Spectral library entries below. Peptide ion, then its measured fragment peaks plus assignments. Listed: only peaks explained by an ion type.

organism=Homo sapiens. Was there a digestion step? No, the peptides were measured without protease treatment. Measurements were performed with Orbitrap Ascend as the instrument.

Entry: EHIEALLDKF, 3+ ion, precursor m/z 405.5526
* peak 110.071 84 "Imm-H"
* peak 249.099 60 "b2-H2O"
* peak 267.110 100 "b2"
* peak 294.182 69 "y2"
* peak 380.194 49 "b3"
* peak 409.208 51 "y3"
* peak 491.226 51 "b4-H2O"
* peak 509.239 38 "b4"
* peak 522.289 65 "y4"
* peak 580.271 67 "b5"
Confidence: 99%

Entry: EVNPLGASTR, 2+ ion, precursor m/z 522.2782
* peak 175.119 6 "y1"
* peak 201.124 23 "a2"
* peak 211.108 7 "b2-H2O"
* peak 229.119 7 "b2"
* peak 325.151 12 "b3-H2O"
* peak 363.199 8 "y3"
* peak 408.223 7 "y8++"
* peak 491.258 47 "y5"
* peak 604.342 11 "y6"
* peak 701.396 100 "y7"
* peak 815.438 28 "y8"
Confidence: 99%

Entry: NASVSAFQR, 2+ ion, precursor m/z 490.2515
* peak 120.081 7 "Imm-F"
* peak 158.092 16 "a2"
* peak 169.061 10 "b2-NH3"
* peak 175.119 13 "y1"
* peak 186.087 15 "b2"
* peak 255.110 17 "b3-H2O"
* peak 354.178 9 "b4-H2O"
* peak 521.286 10 "y4"
* peak 608.314 65 "y5"
* peak 707.386 35 "y6"
* peak 794.417 100 "y7"
Confidence: 99%